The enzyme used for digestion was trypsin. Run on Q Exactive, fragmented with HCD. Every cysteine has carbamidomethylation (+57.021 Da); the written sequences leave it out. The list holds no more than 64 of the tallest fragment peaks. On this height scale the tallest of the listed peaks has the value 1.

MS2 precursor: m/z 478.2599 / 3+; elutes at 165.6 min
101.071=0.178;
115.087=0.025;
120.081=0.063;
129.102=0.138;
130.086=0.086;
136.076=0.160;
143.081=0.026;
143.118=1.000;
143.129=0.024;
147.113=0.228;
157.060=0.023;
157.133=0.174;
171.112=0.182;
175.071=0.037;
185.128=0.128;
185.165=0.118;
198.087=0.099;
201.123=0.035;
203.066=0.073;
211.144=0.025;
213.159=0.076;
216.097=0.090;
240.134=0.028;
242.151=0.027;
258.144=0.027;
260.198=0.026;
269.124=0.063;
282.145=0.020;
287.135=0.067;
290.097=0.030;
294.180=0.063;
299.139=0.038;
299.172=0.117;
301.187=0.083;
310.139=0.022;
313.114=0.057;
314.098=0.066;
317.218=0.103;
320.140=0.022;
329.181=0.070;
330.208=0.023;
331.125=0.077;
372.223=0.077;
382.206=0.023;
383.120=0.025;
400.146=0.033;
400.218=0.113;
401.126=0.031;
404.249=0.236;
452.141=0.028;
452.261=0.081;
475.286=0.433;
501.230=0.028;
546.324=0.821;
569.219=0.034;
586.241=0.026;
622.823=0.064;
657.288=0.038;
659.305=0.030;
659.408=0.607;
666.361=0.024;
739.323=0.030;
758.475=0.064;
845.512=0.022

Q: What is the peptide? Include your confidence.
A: GIQSDSSVLAASGIK (confidence 0.99)

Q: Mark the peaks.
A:
imm. Q	101.07
int AA-CO	115.09
y1-H2O	129.10
y1-NH3	130.09
int AA	143.08
a2	143.12
y1	147.11
int SS-H2O	157.06
int LA-CO	157.13
b2	171.11
int SS	175.07
int LA	185.13
int VL-CO	185.17
int QS-H2O	198.09
int SD	203.07
int VL	213.16
int QS	216.10
int SGI-H2O	240.13
int IQ	242.15
int SGI	258.14
y2	260.20
b3-NH3	282.15
int AASG	287.14
int SDS	290.10
b3	299.17
int QSD-H2O	313.11
y3	317.22
int IQS	329.18
y7++	330.21
int QSD	331.13
y4	404.25
y5	475.29
b5	501.23
y6	546.32
y13-H2O++	622.82
b7-H2O	657.29
y7	659.41
y8	758.48
y9	845.51